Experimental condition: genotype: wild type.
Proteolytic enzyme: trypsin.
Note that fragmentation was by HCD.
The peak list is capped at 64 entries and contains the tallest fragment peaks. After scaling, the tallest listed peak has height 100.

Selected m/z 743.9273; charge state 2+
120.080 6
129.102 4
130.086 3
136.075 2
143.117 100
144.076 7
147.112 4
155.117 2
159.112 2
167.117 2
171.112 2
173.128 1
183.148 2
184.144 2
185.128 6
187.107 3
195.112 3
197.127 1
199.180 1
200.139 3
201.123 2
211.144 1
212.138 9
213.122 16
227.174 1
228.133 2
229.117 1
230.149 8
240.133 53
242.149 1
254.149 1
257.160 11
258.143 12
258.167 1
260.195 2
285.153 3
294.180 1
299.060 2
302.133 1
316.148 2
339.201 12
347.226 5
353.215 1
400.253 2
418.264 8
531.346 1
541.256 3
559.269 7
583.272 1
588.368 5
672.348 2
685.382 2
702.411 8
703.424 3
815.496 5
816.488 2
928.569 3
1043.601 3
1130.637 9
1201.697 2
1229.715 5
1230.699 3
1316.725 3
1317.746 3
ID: [+57.0215]-ISVSDLINGIASLK [90%]
Molecular formula: C65H115N17O22
Theoretical neutral mass: 1485.8403 Da
Precursor mass error: -0.1 ppm
Precursor neutral mass: 1485.840 Da
Fragment assignments:
120.080 6 n/a
129.102 4 y1-H2O
130.086 3 y1-NH3
136.075 2 n/a
143.117 100 a1
144.076 7 n/a
147.112 4 y1
155.117 2 n/a
159.112 2 int SV-CO
167.117 2 n/a
171.112 2 b1
173.128 1 int SL-CO
183.148 2 n/a
184.144 2 n/a
185.128 6 int IA
187.107 3 int SV
195.112 3 n/a
197.127 1 n/a
199.180 1 int LI-CO
200.139 3 int IN-CO
201.123 2 int SL
211.144 1 n/a
212.138 9 n/a
213.122 16 n/a
227.174 1 int LI
228.133 2 int IN
229.117 1 int DL
230.149 8 a2
240.133 53 b2-H2O
242.149 1 int GIA
254.149 1 n/a
257.160 11 n/a
258.143 12 b2
258.167 1 n/a
260.195 2 y2
285.153 3 int ING
294.180 1 n/a
299.060 2 n/a
302.133 1 int VSD
316.148 2 int SDL
339.201 12 b3-H2O
347.226 5 y3
353.215 1 n/a
400.253 2 y4-H2O
418.264 8 y4
531.346 1 y5
541.256 3 b5-H2O
559.269 7 b5
583.272 1 n/a
588.368 5 y6
672.348 2 b6
685.382 2 y7-NH3
702.411 8 y7
703.424 3 n/a
815.496 5 y8
816.488 2 n/a
928.569 3 y9
1043.601 3 y10
1130.637 9 y11
1201.697 2 n/a
1229.715 5 n/a
1230.699 3 n/a
1316.725 3 y13
1317.746 3 n/a